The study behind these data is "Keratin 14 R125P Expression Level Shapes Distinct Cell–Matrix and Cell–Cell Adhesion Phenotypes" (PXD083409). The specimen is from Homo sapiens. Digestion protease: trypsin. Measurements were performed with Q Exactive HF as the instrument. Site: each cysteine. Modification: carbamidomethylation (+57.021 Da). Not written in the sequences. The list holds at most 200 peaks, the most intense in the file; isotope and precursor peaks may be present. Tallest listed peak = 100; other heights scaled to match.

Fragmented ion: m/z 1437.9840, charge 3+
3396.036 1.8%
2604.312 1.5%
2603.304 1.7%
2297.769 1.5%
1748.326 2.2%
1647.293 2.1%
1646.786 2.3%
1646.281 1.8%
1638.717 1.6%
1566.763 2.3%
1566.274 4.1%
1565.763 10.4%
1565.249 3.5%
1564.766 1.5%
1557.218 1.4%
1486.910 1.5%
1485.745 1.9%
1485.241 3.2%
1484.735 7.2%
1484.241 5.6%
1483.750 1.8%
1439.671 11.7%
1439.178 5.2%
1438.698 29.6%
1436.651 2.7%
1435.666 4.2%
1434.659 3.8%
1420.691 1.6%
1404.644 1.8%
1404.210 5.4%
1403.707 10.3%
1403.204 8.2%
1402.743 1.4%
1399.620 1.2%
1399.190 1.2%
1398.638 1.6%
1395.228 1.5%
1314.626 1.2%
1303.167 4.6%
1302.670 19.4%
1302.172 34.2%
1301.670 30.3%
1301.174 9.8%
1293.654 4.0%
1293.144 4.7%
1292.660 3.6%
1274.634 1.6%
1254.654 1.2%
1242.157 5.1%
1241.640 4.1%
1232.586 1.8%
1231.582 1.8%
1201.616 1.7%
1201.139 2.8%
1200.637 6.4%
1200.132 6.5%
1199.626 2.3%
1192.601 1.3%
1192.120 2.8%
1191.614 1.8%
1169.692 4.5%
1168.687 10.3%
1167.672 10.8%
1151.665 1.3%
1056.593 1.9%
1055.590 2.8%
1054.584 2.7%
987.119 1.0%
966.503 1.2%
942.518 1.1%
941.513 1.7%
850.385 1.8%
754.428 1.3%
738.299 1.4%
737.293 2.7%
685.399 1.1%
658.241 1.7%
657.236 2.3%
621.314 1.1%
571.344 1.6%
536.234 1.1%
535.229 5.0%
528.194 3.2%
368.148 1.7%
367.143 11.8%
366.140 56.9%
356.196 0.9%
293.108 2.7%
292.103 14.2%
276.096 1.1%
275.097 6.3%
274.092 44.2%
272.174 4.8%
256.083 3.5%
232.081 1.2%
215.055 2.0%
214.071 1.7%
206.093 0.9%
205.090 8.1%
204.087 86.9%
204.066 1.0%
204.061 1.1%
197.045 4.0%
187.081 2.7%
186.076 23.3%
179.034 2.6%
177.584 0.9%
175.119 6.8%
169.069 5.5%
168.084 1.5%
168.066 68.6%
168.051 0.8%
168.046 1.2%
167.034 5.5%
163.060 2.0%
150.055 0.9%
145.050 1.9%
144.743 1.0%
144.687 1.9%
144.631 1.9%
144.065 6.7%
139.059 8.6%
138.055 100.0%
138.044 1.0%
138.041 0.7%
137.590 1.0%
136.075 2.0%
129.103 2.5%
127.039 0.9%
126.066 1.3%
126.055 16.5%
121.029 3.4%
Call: KIESINQQLLPLGN(+1913.68)ISDNMDR 90%
PTMs: an N-glycan of composition HexNAc4Hex5NeuAc1 on N14 | Chemical formula: C174H291N35O88S | Precursor error: +4.9 ppm | Bonds covered: 9 of 20 | Neutral mass: 4310.930 Da
Ion assignments: 138.055 is oxonium HexNAc fragment, 204.087 is oxonium HexNAc, 168.066 is oxonium HexNAc-2H2O, 366.140 is oxonium HexHexNAc, 274.092 is oxonium NeuAc-H2O, 186.076 is oxonium HexNAc-H2O, 292.103 is oxonium NeuAc, 367.143 is oxonium HexHexNAc M+1, 1167.672 is b10, 1301.174 is Y1++, 139.059 is oxonium HexNAc fragment M+1, 205.090 is oxonium HexNAc M+1, 1484.735 is Y3++ M+2, 175.119 is y1, 144.065 is oxonium HexNAc fragment, 275.097 is oxonium NeuAc-H2O M+1, 1484.241 is Y3++ M+1, 169.069 is oxonium HexNAc-2H2O M+1, 535.229 is y4, 528.194 is oxonium Hex2HexNAc, 1485.241 is Y3++ M+3, 1055.590 is b9 M+1, 293.108 is oxonium NeuAc M+1, 1054.584 is b9, 187.081 is oxonium HexNAc-H2O M+1, 737.293 is y6, 1199.626 is Y0++, 657.236 is oxonium HexHexNAcNeuAc, 1056.593 is b9 M+2, 1483.750 is Y3++, 850.385 is y7, 1231.582 is y11, 1232.586 is y11 M+1, 941.513 is b8, 368.148 is oxonium HexHexNAc M+2, 658.241 is oxonium HexHexNAcNeuAc M+1, 571.344 is b5, 1564.766 is Y4++, 738.299 is y6 M+1, 942.518 is b8 M+1, 536.234 is y4 M+1, 685.399 is b6, 206.093 is oxonium HexNAc M+2, 356.196 is internal-INQ